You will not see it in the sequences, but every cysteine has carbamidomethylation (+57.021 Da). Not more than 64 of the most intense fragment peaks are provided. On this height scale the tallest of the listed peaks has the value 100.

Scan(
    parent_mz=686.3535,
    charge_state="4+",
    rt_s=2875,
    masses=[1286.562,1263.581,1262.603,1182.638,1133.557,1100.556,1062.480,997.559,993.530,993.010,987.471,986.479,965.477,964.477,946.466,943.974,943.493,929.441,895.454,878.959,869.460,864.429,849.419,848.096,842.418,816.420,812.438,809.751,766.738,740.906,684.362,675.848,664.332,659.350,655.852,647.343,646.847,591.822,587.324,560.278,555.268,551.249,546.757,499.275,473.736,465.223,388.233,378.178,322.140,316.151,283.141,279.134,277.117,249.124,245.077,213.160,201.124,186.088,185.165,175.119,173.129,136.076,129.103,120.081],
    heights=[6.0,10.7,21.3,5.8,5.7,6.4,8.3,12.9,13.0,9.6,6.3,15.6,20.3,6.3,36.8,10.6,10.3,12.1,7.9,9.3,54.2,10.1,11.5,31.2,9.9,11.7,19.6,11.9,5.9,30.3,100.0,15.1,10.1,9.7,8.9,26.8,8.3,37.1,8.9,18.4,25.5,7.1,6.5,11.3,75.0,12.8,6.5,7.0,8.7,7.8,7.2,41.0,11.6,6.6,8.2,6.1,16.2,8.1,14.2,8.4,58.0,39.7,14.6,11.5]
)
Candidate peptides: {"SLDEGQKVEFEIGQGQKGPQAQNVR": 0.99}
PTMs: none
Calculated mass: 2741.3733 Da
Precursor mass error: +4.2 ppm
Bonds covered: 16 of 24
Stretches of unproven order: S1-L2, G5-K7, V8-E9, G15-Q16, P19-Q20, A21-Q22, N23-V24
Peak annotations:
* 175.119 = y1
* 388.233 = y3
* 587.324 = y5
* 812.438 = y7
* 869.460 = y8
* 997.559 = y9
* 1182.638 = y11
* 591.822 = y11++
* 655.852 = y12++
* 684.362 = y13++
* 740.906 = y14++
* 878.959 = y16++
* 993.010 = y18++
* 766.738 = y21+++
* 809.751 = y22+++
* 848.096 = y23+++
* 201.124 = b2
* 316.151 = b3
* 986.479 = b9
* 1133.557 = b10
* 1262.603 = b11
* 647.343 = y12-NH3++
* 675.848 = y13-NH3++
* 173.129 = a2
* 186.088 = int(GQ)
* 245.077 = int(DE)
* 249.124 = int(EF-CO)
* 277.117 = int(EF)
* 283.141 = int(GPQ)
* 120.081 = immonium F

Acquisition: Cleavage enzyme: trypsin. Spectra were recorded on Q Exactive using HCD fragmentation.